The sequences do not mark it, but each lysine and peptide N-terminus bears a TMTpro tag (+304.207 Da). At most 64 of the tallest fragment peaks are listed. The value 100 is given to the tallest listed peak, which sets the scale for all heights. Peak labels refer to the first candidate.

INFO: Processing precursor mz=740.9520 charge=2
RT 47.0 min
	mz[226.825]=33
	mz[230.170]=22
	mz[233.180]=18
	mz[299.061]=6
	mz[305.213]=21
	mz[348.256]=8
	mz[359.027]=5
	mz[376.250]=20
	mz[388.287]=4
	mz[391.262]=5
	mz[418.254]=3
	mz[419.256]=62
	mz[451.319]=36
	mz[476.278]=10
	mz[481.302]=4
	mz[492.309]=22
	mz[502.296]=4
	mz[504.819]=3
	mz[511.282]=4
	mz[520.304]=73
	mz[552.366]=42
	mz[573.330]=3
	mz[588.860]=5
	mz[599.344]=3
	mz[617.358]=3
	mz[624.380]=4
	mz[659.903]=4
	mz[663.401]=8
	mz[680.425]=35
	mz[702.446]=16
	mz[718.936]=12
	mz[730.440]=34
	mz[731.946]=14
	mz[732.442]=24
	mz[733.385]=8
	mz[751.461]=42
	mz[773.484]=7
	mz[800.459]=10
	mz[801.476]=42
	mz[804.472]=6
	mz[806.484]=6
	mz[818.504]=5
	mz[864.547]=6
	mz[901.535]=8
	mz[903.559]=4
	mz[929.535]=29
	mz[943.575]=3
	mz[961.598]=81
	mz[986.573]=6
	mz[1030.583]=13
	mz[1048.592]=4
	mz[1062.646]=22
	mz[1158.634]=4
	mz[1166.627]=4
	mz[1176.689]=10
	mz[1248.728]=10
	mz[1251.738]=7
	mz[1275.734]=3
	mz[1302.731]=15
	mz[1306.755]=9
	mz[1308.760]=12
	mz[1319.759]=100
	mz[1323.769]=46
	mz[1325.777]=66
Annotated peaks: 451.319 (y1) | 552.366 (y2) | 680.425 (y3) | 751.461 (y4) | 864.547 (y5) | 961.598 (y6) | 481.302 (y6++) | 1062.646 (y7) | 419.256 (b1) | 520.304 (b2) | 617.358 (b3) | 730.440 (b4) | 801.476 (b5) | 929.535 (b6) | 1030.583 (b7) | 663.401 (y3-NH3) | 502.296 (b2-H2O) | 599.344 (b3-H2O) | 391.262 (a1) | 492.309 (a2) | 702.446 (a4) | 773.484 (a5) | 901.535 (a6) | 731.946 (parent-H2O++) | 732.442 (parent-NH3++) | 511.282 (PLAQT internal) | 305.213 (tag ion)
Best match: NTPLAQTK (very high, 99%)
Chemical formula: C53[13C]14H115N13[15N]4O19
Calculated monoisotopic mass: 1479.8906 Da
Backbone bonds with an ion: 7 of 7
Order taken from the database: none

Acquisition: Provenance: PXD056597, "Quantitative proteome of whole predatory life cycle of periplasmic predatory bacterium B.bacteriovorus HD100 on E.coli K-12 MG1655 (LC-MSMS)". The biological material was derived from Bdellovibrio bacteriovorus HD100. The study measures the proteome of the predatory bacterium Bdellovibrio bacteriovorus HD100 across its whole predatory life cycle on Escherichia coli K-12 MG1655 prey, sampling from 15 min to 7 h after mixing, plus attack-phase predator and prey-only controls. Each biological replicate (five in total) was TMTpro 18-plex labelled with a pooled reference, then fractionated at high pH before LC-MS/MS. The sample: strain: HD100 and K-12 MG1655; material: cell pellet; genotype: wild type; medium: Ca/HEPES buffer. Proteins were digested with trypsin. Run on Orbitrap Fusion Lumos.